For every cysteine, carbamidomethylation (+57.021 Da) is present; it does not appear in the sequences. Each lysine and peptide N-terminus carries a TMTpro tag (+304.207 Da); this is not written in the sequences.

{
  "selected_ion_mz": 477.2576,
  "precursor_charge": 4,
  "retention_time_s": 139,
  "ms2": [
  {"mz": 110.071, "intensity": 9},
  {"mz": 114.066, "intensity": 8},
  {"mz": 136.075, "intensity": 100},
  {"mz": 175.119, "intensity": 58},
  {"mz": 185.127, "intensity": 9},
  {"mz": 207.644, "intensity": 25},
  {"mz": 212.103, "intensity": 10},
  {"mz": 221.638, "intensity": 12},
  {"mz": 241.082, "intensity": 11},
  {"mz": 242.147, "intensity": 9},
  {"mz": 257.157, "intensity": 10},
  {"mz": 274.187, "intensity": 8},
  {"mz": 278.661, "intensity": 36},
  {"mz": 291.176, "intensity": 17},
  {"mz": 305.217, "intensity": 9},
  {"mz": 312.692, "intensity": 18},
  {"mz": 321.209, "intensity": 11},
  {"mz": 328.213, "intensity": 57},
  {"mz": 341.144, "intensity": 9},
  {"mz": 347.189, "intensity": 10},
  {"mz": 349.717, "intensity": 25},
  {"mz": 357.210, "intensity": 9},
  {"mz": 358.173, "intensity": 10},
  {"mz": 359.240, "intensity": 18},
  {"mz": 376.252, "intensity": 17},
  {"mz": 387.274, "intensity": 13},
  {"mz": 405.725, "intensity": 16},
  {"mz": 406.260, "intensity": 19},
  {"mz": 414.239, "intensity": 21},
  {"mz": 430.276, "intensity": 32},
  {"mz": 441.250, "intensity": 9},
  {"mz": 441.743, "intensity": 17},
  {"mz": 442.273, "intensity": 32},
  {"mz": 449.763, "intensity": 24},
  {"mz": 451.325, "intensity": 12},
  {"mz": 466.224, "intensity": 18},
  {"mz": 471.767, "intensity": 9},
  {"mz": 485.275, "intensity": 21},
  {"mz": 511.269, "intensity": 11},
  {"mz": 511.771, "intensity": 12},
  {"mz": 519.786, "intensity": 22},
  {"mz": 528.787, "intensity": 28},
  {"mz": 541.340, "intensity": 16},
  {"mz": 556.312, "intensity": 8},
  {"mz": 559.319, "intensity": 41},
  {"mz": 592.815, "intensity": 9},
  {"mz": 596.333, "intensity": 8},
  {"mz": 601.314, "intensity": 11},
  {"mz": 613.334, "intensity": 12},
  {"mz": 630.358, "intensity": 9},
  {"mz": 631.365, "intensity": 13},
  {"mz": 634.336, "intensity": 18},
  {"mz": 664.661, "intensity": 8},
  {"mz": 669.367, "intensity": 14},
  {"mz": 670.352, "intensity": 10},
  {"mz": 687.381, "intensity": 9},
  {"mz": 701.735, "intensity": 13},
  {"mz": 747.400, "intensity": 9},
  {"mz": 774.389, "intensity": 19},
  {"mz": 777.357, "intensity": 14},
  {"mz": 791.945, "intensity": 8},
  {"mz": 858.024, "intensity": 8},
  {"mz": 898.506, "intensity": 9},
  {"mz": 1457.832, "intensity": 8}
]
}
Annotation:
175.119 y1 +R
359.240 y3 +LA
430.276 y4 +A
559.319 y5 +E
687.381 y6 +Q
442.273 b1 +H
221.638 b1^2+
541.340 b2 +V
349.717 b3^2+ +R[Deamidated]
414.239 b4^2+ +E
898.506 b5 +A
485.275 b6^2+ +A
528.787 b7^2+ +S
774.389 b11^2+
669.367 y6-18
670.352 y6-17
405.725 b4-17^2+
519.786 b7-18^2+
601.314 b8-18^2+
185.127 AL internal
358.173 R[Deamidated]EA internal
110.071 H immonium
136.075 Y immonium
Best match: HVR[Deamidated]EAASYQEALAR
P(correct): 90%
Formula: C76[13C]7H133N23[15N]2O26
Explained intensity: 49%
Bond coverage: 12 of 13
Protein: Glial fibrillary acidic protein (GFAP, P14136)
Residues: 317-330
Organism: Homo sapiens
Order not shown by the fragments: L12-A13

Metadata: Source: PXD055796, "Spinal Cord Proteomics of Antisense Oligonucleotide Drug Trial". The sample was sourced from Homo sapiens. Urea lysis, LysC/trypsin digestion, HLB desalting, TMT labelling with a pooled internal standard per batch, high-pH reversed-phase offline fractionation, nano C18 180-min gradient, data-dependent HCD MS/MS on Orbitrap Astral. The sample: run type: fraction series; material: spinal cord tissue; extract: high-pH reversed-phase peptide fraction; fraction: 54. The digest was prepared with trypsin. The spectra come from Orbitrap Astral, and fragmentation was by HCD.